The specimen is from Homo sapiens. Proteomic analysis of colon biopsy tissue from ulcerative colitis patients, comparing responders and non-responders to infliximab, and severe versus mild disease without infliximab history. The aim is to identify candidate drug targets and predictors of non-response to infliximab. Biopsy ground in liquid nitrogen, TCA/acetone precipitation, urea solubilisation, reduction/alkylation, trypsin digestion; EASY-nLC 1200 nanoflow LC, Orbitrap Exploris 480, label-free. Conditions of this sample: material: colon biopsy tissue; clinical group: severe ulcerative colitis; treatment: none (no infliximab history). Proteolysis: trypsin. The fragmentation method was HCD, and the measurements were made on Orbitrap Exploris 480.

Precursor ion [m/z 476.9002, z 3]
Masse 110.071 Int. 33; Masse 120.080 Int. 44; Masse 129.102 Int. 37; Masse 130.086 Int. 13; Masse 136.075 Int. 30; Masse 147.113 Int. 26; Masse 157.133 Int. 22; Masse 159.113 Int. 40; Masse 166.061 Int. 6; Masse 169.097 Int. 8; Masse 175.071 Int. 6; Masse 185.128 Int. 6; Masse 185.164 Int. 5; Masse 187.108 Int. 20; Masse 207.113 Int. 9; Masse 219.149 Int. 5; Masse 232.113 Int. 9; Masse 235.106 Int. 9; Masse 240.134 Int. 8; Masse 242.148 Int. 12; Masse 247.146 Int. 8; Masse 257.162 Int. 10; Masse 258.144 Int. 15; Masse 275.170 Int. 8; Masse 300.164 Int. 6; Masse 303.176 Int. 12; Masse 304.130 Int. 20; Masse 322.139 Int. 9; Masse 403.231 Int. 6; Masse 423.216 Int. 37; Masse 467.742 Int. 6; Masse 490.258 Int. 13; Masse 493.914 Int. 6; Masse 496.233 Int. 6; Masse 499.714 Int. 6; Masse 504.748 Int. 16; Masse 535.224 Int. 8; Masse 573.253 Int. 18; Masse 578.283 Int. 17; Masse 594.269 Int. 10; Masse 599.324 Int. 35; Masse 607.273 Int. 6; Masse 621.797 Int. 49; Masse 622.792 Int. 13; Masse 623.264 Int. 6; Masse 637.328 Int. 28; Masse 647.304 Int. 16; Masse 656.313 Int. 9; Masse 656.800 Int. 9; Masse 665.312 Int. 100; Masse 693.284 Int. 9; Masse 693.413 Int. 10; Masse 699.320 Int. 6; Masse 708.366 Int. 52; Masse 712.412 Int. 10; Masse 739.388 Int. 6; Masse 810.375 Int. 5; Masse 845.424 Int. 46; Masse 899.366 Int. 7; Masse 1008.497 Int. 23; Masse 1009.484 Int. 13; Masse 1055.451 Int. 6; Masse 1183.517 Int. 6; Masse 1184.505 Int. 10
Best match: VSSFYHAFSGAQK (firm, 99%)
PTMs: none | Intensity explained: 70% | Bond coverage: 11 of 12 | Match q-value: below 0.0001 | Precursor neutral mass: 1427.679 Da | Termini: one end was not made by the enzyme | Order not fixed by the main ion series: G10-A11
Annotated peaks: y12++ = 665.312 | y7 = 708.366 | y11++ = 621.797 | y8 = 845.424 | imm. F = 120.080 | a2 = 159.113 | y1-H2O = 129.102 | y8++ = 423.216 | imm. H = 110.071 | imm. Y = 136.075 | y6 = 637.328 | y1 = 147.113 | y9 = 1008.497 | b2 = 187.108 | int(SSF-H2O) = 304.130 | y10++ = 578.283 | y9++ = 504.748 | y2-NH3 = 258.144 | y5 = 490.258 | y1-NH3 = 130.086 | y2-H2O = 257.162 | y12-H2O++ = 656.313 | int(SF) = 235.106 | int(SF-CO) = 207.113 | int(SSF) = 322.139 | y12-NH3++ = 656.800 | y2 = 275.170 | b2-H2O = 169.097 | y4 = 403.231 | int(SS) = 175.071 | y9-NH3++ = 496.233